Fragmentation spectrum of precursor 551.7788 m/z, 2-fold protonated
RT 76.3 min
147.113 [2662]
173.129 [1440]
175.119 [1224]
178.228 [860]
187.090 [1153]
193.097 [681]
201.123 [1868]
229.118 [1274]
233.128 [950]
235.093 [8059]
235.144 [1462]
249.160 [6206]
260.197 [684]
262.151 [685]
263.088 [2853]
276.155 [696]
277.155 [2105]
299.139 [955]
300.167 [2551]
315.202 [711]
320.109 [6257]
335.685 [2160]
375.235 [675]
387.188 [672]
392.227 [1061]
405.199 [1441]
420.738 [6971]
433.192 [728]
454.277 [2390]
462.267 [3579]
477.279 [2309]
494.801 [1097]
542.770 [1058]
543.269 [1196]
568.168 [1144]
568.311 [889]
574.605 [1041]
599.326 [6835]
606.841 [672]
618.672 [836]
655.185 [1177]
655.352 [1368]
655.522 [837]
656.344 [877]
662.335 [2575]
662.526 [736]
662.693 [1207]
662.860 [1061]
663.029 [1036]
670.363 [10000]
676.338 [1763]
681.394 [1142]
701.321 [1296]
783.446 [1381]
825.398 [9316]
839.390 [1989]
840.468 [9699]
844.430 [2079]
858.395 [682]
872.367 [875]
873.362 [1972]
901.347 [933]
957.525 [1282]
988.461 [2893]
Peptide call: C[Methylthio]LGLAHSLSR [0.99]
PTMs: methylthio (MMTS) blocking on C1
Elemental formula: C45H79N15O13S2
Cleavage: one end was not made by the enzyme
Order not fixed by the main ion series: none
Identified fragments:
| m/z | ion |
|---|---|
| 175.119 | y1 |
| 262.151 | y2 |
| 375.235 | y3 |
| 462.267 | y4 |
| 599.326 | y5 |
| 300.167 | y5++ |
| 670.363 | y6 |
| 335.685 | y6++ |
| 783.446 | y7 |
| 392.227 | y7++ |
| 840.468 | y8 |
| 420.738 | y8++ |
| 477.279 | y9++ |
| 263.088 | b2 |
| 320.109 | b3 |
| 433.192 | b4 |
| 235.093 | a2 |
| 405.199 | a4 |
| 542.770 | prec-H2O++ |
| 543.269 | prec-NH3++ |
| 173.129 | int SL-CO |
| 201.123 | int SL |

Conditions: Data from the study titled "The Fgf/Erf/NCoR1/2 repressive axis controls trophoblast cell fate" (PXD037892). Organism(s): Mus musculus. Sample details: strain: TSGFP trophoblast stem cell line; material: trophoblast stem cells; genotype: Tbl1x-3xFlag overexpression; treatment: PD0325901; dose: 3 µM; extract: anti-FLAG co-immunoprecipitation of nuclear extract, on-bead digest; method: Orbitrap Fusion Lumos. Proteins were digested with trypsin. Fragmented by HCD.